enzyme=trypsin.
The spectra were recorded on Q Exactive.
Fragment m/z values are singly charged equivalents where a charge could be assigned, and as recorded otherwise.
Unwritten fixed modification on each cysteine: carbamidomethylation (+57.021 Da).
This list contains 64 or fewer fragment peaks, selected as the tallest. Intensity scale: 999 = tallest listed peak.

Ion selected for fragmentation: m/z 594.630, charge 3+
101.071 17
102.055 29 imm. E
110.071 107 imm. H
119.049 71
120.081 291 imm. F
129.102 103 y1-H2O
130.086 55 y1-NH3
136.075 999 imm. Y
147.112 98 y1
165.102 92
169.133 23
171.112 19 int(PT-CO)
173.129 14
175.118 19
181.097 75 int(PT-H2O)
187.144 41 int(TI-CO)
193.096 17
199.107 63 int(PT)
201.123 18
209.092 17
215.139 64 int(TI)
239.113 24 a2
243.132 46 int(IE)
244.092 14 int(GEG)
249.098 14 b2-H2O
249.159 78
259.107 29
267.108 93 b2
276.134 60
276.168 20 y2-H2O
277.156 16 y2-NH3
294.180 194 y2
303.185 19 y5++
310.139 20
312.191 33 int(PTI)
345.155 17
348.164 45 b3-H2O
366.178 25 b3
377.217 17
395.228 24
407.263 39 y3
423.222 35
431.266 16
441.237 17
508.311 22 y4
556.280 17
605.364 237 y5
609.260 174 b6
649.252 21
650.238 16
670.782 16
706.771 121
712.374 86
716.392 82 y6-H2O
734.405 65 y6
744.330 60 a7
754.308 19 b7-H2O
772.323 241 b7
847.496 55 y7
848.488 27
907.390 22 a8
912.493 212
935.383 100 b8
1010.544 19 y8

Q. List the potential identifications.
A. HEVGEGYYIEPTIFK, probability 99%

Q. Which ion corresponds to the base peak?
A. m/z 136.075: imm. Y, the immonium ion of tyrosine.

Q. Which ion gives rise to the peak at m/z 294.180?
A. The signal at m/z 294.180 is annotated y2: the last 2 residues (FK), charge 1+.

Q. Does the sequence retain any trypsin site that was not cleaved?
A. Zero.